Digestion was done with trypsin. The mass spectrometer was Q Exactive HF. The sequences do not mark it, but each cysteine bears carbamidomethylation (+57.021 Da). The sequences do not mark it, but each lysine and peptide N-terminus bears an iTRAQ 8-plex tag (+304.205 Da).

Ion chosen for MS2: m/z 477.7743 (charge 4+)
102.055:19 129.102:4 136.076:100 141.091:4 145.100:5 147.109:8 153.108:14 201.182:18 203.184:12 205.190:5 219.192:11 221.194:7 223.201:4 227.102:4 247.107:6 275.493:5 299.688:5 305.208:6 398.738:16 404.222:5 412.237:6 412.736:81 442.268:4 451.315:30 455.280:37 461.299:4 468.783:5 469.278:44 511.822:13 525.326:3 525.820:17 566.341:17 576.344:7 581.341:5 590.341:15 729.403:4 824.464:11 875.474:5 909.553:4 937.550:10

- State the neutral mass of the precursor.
  Using (m/z − 1.00728) × 4, the mass is 1907.068 Da.

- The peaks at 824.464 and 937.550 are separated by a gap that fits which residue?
  The interval measures 113.086 and matches leucine or isoleucine (L/I), residue mass 113.084.

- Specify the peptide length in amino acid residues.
  It has 10 residues.

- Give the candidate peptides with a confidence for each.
  HRPELIEYDK, 0.99

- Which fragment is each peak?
  102.06,imm. E
136.08,imm. Y
227.10,int(PE)
275.49,b4+++
299.69,b2++
305.21,intact tag
404.22,b4-NH3++
412.74,b4++
442.27,b1
451.32,y1
469.28,b5++
525.82,b6++
566.34,y2
581.34,b2-NH3
590.34,b7++
729.40,y3
824.46,b4
909.55,a5
937.55,b5

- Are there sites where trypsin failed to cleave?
  Zero missed sites.

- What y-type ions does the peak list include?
  y1, y2 and y3.